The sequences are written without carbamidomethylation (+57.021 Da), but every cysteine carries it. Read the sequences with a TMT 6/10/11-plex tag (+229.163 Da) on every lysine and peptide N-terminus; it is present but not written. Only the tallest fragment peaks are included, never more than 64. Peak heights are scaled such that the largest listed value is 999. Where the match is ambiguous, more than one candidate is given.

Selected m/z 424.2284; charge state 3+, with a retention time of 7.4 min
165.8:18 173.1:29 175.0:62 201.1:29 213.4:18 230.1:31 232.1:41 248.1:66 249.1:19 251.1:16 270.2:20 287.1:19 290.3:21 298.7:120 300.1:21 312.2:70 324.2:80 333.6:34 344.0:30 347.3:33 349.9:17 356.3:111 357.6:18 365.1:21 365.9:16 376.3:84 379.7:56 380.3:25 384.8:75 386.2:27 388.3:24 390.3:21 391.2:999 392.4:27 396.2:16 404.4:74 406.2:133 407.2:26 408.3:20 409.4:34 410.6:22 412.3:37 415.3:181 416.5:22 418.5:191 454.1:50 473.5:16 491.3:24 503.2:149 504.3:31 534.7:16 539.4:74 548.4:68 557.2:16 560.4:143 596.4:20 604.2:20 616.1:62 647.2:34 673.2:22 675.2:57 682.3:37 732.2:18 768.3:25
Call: SSVGN[+0.9840]GNLHR
P(correct): 99%
Mods: deamidation on N5
Chemical formula: C49[13C]4H88N17[15N]O18
Calculated monoisotopic mass: 1269.6629 Da
Precursor error: +0.4 ppm
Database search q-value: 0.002
Organism: Homo sapiens
Precursor neutral mass: 1269.663 Da
Residues whose order the peaks leave open: S1-S2, N7-L8
Assignments: 175.0 y1 | 312.2 y2 | 539.4 y4 | 596.4 y5 | 298.7 y5^2+ | 356.3 y6^2+ | 768.3 y7 | 384.8 y7^2+ | 404.4 b2 | 503.2 b3 | 560.4 b4 | 675.2 b5 | 376.3 a2 | 418.5 precursor-18^3+ | 504.3 b3 isotope

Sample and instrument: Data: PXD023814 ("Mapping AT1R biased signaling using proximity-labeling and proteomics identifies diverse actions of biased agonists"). The sample derives from Homo sapiens. The sample: material: cells (streptavidin-enriched proximity-labeled proteins); genotype: doxycycline-inducible AT1R-APEX overexpression; extract: biotin-streptavidin enrichment; method: TMT multiplexed labeling, Orbitrap. The digest was prepared with trypsin. Dissociation method: CID. Expect fragment mass errors of up to 0.5 m/z.